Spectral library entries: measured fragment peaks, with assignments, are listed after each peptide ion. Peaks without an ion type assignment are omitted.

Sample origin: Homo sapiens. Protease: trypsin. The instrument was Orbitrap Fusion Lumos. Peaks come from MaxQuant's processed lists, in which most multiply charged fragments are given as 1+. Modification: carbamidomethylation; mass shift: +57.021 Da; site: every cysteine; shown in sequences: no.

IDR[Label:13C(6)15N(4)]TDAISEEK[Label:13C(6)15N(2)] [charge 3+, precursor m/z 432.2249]
137.117/13 <y1-H2O>
155.127/14 <y1>
266.159/20 <y2-H2O>
284.170/23 <y2>
395.202/7 <y3-H2O>
498.219/11 <int. DR[Label:13C(6)15N(4)]TD>
500.245/79 <y4>
611.304/50 <b5>
613.328/14 <y5>
654.345/17 <a6>
682.340/100 <b6>
684.362/6 <y6>
767.429/7 <a7>
795.424/5 <b7>
1066.551/15 <y9>
1163.565/8 <y10-H2O>
1181.578/100 <y10>
Certainty: 99%

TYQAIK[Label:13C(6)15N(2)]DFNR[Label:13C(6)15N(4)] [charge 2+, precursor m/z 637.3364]
136.076/1 <Y immonium>
185.127/1 <y1>
237.123/8 <a2>
265.118/3 <b2>
393.177/3 <b3>
446.239/5 <y3>
464.214/4 <b4>
496.276/3 <y8-H2O^2>
561.266/4 <y4>
628.333/2 <prec-H2O^2>
697.376/11 <y5>
810.460/9 <y6>
828.436/2 <b7>
881.497/15 <y7>
992.531/7 <y8-NH3>
1009.555/20 <y8>
1172.620/4 <y9>
1273.668/100 <prec>
Certainty: 99%